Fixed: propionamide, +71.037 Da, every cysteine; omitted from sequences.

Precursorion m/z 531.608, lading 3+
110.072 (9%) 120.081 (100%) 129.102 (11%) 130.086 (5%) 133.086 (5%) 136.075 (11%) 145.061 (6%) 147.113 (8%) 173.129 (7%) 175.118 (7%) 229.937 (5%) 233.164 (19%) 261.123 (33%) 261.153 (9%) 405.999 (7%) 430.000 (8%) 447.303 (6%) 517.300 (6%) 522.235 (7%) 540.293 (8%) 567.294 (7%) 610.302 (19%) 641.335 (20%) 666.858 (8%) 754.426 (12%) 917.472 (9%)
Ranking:
1. (ac)-AFLSSGAYLTHQQK - almost certain
Mods: acetylation on the N-terminus
Monoisotopic mass: 1591.7995 Da
Matched intensity: 74%
Cleavages seen: 7 of 13
Source protein: NADH dehydrogenase [ubiquinone] 1 beta subcomplex subunit 9 (NDUFB9, Q02369)
Position in protein: 2-15
Organism: Bos taurus
Measured neutral mass: 1591.802 Da
Stretches of unproven order: A1-F2, S4-A7, H11-Q13
Marked peaks: 120.081 (F immonium) | 261.123 (b2) | 641.335 (y5) | 610.302 (y11++) | 754.426 (y6) | 136.075 (Y immonium) | 129.102 (y1-H2O) | 917.472 (y7) | 110.072 (H immonium) | 147.113 (y1) | 666.858 (y12++) | 540.293 (y4) | 145.061 (int(SG)) | 130.086 (y1-NH3)

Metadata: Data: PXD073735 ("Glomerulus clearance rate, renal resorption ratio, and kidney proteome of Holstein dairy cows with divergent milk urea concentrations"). The biological material was derived from Bos taurus. The sample: strain: German Holstein; material: kidney cortex and medulla; medium: total mixed ration, 15% crude protein. Digestion: trypsin. Mass spectrometer: Q Exactive HF.